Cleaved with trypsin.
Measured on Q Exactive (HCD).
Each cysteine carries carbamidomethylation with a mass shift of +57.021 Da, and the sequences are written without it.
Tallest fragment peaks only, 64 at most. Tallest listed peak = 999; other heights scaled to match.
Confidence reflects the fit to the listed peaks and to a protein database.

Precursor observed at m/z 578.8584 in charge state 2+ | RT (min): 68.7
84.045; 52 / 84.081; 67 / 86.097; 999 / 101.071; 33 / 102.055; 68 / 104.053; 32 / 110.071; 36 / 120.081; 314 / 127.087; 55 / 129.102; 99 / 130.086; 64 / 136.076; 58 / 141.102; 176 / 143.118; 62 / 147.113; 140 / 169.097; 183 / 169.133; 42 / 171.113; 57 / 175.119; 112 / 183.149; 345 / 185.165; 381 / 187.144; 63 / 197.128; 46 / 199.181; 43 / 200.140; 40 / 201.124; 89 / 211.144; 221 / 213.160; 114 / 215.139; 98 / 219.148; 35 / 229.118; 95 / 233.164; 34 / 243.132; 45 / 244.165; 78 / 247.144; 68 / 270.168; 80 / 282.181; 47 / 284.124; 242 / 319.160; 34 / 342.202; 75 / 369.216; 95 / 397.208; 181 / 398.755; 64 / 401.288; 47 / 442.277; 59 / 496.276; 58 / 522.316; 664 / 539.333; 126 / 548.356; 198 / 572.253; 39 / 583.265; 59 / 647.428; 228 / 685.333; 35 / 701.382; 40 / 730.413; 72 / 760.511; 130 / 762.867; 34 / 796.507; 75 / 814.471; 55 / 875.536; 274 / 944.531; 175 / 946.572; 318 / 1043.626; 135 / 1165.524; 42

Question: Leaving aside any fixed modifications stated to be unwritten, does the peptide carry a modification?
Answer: Nope.

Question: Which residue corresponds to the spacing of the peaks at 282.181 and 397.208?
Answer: The gap amounts to 115.027; the matching residue is aspartate (D) at residue mass 115.027.

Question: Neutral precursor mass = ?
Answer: (m/z − 1.00728) × 2 = 1155.702 Da.

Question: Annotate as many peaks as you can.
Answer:
- y1 +R, 175.119
- y3 +II, 401.288
- y4 +F, 548.356
- y5 +V, 647.428
- y6 +I, 760.511
- y7 +D, 875.536
- y8 +A, 946.572
- y9 +P, 1043.626
- y9²⁺, 522.316
- b2 +IP, 211.144
- b3 +A, 282.181
- b4 +D, 397.208
- a2, 183.149
- a4, 369.216
- int(PA-CO), 141.102
- int(PA), 169.097
- int(IV-CO), 185.165
- int(DI-CO), 201.124
- int(IV), 213.160
- int(VF-CO), 219.148
- int(DI), 229.118
- int(VF), 247.144
- int(PAD), 284.124
- int(PADIV), 496.276
- Imm-L/I, 86.097
- Imm-F, 120.081

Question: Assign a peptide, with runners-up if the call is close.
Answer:
  IPADIVFIIR | 0.99

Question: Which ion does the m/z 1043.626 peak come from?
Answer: The identity of the m/z 1043.626 peak is y9: the last 9 residues (PADIVFIIR), charge 1+.

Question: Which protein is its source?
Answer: J domain-containing protein (PSYICH_LOCUS4410, A0A9P0CR77), residues 244 to 253.

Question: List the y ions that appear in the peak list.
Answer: y1, y3, y4, y5, y6, y7, y8 and y9.

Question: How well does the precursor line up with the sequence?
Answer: Since the calculated m/z is 578.8581, the error works out to +0.6 ppm.